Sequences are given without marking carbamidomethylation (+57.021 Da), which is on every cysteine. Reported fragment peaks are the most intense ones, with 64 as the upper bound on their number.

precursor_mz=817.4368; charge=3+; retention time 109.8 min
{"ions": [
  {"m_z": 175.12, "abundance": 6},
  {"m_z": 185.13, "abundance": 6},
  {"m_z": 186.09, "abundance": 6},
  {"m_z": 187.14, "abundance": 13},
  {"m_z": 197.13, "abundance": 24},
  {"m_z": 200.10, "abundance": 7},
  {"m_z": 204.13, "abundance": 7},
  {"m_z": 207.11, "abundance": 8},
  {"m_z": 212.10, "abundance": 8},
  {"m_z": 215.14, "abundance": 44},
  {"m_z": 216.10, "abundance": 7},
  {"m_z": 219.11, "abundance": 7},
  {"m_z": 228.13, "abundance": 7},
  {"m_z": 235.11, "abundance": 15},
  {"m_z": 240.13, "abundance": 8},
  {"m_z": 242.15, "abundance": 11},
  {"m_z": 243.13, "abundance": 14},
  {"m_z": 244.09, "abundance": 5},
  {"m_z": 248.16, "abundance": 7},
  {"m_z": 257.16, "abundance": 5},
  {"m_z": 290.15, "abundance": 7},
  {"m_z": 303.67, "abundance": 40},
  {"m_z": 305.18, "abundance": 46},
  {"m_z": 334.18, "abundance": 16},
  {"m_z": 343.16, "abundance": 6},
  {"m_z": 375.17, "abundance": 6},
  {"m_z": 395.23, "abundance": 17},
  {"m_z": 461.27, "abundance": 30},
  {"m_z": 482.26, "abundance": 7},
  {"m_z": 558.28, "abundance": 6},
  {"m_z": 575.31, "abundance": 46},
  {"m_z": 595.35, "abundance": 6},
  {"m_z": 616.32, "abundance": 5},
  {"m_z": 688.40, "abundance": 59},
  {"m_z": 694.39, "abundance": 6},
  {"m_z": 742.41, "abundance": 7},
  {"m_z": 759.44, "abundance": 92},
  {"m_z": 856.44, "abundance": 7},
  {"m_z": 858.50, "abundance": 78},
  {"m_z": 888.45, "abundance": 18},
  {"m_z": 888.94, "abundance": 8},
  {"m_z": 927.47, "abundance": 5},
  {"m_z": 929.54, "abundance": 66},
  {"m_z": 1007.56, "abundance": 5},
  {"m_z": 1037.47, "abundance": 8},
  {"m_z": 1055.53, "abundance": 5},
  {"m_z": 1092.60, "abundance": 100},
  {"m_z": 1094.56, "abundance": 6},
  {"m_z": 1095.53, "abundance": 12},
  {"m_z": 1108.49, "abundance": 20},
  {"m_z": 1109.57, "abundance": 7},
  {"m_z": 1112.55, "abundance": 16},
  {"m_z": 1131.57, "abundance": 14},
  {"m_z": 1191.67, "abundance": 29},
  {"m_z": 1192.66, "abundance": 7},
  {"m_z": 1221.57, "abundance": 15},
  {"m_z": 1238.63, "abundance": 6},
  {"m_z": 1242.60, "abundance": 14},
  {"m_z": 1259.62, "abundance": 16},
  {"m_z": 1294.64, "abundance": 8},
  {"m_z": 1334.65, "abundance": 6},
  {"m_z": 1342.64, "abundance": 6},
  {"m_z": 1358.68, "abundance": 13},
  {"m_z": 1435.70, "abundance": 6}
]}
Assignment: QKELIEDAQGFVYAVAINGVTGK (confidence 99%)
PTMs: none
Molecular formula: C110H176N28O35
Calculated mass: 2449.2853 Da
Matched intensity: 73%
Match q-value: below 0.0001
Measured neutral mass: 2449.289 Da
Ions assigned: 1092.60 y11 | 759.44 y8 | 858.50 y9 | 929.54 y10 | 688.40 y7 | 575.31 y6 | 305.18 y3 | 215.14 internal EL-CO | 461.27 y5 | 1191.67 y12 | 334.18 internal VYA | 1259.62 b11 | 1112.55 b10 | 235.11 internal YA | 243.13 internal EL | 1242.60 b11-NH3 | 1358.68 b12 | 1095.53 b10-NH3 | 242.15 internal AVA | 207.11 internal YA-CO | 240.13 b2-NH3 | 856.44 b7 | 204.13 y2 | 742.41 y8-NH3 | 482.26 b4-NH3 | 228.13 internal IN | 200.10 internal AQ | 1094.56 b10-H2O | 186.09 internal QG | 185.13 internal AI | 595.35 b5-NH3 | 1055.53 b9 | 927.47 b8 | 257.16 b2

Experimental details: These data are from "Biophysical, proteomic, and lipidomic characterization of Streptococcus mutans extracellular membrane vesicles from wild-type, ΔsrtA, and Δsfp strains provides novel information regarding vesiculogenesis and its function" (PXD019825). Species sampled: Streptococcus mutans serotype C. Enzyme used for proteolysis: trypsin. The experiment used Q Exactive HF as its mass spectrometer.